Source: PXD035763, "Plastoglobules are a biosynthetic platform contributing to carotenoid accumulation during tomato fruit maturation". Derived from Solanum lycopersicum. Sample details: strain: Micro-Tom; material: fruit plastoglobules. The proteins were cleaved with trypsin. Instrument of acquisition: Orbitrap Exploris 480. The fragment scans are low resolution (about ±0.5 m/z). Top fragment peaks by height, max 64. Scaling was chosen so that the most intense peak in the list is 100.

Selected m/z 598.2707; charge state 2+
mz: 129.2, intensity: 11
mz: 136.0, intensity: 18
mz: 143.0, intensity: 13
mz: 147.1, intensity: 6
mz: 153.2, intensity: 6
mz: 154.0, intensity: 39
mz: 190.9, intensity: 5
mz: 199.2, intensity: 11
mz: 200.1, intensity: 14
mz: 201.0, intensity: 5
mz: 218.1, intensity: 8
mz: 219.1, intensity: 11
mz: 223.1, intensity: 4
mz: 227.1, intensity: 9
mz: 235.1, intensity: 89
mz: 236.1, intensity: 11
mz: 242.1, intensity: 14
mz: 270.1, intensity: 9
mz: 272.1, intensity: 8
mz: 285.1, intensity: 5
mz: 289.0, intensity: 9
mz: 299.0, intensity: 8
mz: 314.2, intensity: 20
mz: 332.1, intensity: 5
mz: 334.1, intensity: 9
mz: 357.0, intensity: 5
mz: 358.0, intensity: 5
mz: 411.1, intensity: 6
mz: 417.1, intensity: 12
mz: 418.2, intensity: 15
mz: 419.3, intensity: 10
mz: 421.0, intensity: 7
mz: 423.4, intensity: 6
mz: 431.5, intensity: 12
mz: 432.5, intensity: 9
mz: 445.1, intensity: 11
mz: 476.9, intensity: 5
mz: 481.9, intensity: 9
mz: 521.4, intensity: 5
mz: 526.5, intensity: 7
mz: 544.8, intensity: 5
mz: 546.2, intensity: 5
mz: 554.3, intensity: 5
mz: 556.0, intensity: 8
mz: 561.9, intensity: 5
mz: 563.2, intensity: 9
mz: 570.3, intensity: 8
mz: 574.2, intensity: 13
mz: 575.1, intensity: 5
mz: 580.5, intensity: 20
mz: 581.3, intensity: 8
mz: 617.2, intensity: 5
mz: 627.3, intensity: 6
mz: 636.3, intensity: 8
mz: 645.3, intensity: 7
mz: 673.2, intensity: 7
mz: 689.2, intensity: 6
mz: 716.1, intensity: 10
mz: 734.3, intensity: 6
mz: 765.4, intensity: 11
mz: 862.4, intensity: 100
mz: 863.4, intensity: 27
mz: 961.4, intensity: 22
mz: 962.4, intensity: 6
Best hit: SM(ox)VPESMEAAK [99%]
Mods: oxidation on M2
Chemical formula: C48H82N12O19S2
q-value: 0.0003
Protein match: Oleosin (LOC101258512, A0A3Q7F876)
Position in protein: 105-115
Order taken from the database: S1-M2, S6-M7
Fragment annotation: y1-H2O+ (129.2), y1+ (147.1), y2-H2O+ (200.1), y2+ (218.1), b2+ (235.1), y3-NH3+ (272.1), y3+ (289.0), b3+ (334.1), y4+ (418.2), y6+ (636.3), y7+ (765.4), y8+ (862.4), y8+ M+1 (863.4), y9+ (961.4), y9+ M+1 (962.4)